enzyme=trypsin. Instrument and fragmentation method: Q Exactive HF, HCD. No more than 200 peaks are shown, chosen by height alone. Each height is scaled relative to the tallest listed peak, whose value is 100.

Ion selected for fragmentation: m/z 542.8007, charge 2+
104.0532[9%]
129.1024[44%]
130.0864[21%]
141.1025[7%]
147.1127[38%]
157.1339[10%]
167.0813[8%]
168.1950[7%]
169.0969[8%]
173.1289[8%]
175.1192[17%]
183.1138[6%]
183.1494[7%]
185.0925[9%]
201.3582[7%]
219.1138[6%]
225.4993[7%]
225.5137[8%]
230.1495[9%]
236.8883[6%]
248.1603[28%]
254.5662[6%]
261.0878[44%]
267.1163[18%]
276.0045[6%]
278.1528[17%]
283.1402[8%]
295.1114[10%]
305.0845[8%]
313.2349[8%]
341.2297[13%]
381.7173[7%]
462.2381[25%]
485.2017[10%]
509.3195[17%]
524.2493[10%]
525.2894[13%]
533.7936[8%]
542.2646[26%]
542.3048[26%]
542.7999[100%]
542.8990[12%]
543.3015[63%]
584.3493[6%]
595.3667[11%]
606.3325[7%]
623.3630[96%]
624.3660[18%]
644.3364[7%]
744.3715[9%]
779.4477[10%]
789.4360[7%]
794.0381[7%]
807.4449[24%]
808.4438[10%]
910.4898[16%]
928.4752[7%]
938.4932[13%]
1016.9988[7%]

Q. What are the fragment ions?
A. immonium M at 104.05, y1-H2O at 129.10, y1-NH3 at 130.09, int. PA-CO at 141.10, y1 at 147.11, int. PS-H2O at 167.08, int. PA at 169.10, int. PS at 185.09, y2 at 278.15, int. PAN at 283.14, a3 at 313.23, b3 at 341.23, y4 at 462.24, b5 at 509.32, precursor-H2O 2+ at 533.79, precursor 2+ at 542.80, precursor 2+ 13C at 543.30, a6 at 595.37, b6-NH3 at 606.33, b6 at 623.36, b6 13C at 624.37, y7 at 744.37, a8 at 779.45, b8-H2O at 789.44, b8 at 807.44, b8 13C at 808.44, y9-H2O at 910.49, b9 at 938.49

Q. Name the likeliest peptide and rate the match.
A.
  RAIPANPSMK [99%]

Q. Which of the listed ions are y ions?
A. y1, y2, y4 and y7.

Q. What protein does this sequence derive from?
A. Peptidyl-prolyl cis-trans isomerase CYP37, chloroplastic (CYP37, P82869, Arabidopsis thaliana), residues 133 to 142; the same sequence is also encoded elsewhere (other genes: 2).